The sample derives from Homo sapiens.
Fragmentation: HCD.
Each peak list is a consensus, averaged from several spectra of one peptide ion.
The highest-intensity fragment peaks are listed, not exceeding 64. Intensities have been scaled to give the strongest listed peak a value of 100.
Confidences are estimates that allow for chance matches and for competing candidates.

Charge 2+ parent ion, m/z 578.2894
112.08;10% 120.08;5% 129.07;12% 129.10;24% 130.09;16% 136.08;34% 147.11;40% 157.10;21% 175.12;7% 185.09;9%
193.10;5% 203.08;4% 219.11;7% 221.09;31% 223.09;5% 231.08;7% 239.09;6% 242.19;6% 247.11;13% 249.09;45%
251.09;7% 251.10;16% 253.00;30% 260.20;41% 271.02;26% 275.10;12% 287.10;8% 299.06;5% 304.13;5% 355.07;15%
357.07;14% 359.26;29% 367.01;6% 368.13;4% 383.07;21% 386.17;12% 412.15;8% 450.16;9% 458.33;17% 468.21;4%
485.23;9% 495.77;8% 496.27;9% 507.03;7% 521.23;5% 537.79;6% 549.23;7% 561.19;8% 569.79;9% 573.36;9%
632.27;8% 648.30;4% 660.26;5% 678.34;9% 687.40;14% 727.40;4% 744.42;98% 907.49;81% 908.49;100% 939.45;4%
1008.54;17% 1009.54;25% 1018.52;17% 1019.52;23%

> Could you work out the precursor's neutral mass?
That works out to 1154.564 Da: (m/z − 1.00728) × 2.

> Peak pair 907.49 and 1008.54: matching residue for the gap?
Measured gap 101.05 versus residue mass 101.05: a match to threonine (T).

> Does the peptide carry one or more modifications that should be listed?
Yes, it bears oxidation on M1.

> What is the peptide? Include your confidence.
{"M[Oxidation]TYGNDVVLK": "confident"}

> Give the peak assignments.
129.10 → y(1)-H2O
130.09 → y(1)-NH3
136.08 → immonium Y
147.11 → y(1)
185.09 → b(2)-CH4SO
221.09 → a(2)
231.08 → b(2)-H2O
242.19 → y(2)-H2O
249.09 → b(2)
260.20 → y(2)
287.10 → internal GND
359.26 → y(3)
386.17 → internal GNDV
412.15 → b(3)
450.16 → internal YGND
458.33 → y(4)
495.77 → y(9)-H2O^2
496.27 → y(9)-H2O^2 isotope
573.36 → y(5)
687.40 → y(6)
727.40 → y(7)-NH3
744.42 → y(7)
907.49 → y(8)
1008.54 → y(9)

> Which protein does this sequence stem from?
V-set and immunoglobulin domain-containing protein 8 (VSIG8, P0DPA2), residues 157 to 166.

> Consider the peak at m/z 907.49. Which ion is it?
At m/z 907.49: y(8), corresponding to the last 8 residues (YGNDVVLK), charge 1+.

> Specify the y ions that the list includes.
y1, y2, y3, y4, y5, y6, y7, y8 and y9.

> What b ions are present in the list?
b2 and b3.